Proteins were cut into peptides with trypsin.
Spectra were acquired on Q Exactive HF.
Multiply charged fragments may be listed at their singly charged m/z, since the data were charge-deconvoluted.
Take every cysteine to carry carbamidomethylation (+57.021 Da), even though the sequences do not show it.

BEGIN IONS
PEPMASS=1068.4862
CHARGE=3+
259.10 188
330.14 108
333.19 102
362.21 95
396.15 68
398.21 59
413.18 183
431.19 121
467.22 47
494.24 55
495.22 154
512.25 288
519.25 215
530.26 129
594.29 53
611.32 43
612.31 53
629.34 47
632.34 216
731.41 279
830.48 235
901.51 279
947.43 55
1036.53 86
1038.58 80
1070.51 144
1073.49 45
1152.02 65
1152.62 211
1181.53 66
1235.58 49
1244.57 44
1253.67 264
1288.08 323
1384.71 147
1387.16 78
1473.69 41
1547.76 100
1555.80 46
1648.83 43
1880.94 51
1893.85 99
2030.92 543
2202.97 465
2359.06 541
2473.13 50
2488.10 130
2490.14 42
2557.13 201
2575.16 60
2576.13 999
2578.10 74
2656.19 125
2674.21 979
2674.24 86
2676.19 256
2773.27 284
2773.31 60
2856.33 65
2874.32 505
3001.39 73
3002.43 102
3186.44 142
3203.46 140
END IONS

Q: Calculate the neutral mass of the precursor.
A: The neutral mass is 3202.437 Da, from (m/z − 1.00728) × 3.

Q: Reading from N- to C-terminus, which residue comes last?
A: R, that is, arginine.

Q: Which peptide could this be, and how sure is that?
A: {"NSGATVVSEGVGDHGCEYMTGGHAVVLGETGR": 0.99}

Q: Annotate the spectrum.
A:
333.19 y3
519.25 y5
632.34 y6
731.41 y7
830.48 y8
901.51 y9
1038.58 y10
1152.62 y12
1253.67 y13
1384.71 y14
1547.76 y15
1893.85 y18
947.43 y18²⁺
2030.92 y19
1073.49 y20²⁺
2202.97 y21
2359.06 y23
2488.10 y24
1244.57 y24²⁺
2575.16 y25
1288.08 y25²⁺
2674.21 y26
2773.27 y27
1387.16 y27²⁺
2874.32 y28
3002.43 y30
259.10 b3
330.14 b4
431.19 b5
530.26 b6
629.34 b7
2557.13 y25-H2O
2656.19 y26-H2O
2856.33 y28-H2O
413.18 b5-H2O
512.25 b6-H2O
611.32 b7-H2O
612.31 b7-NH3
3203.46 precursor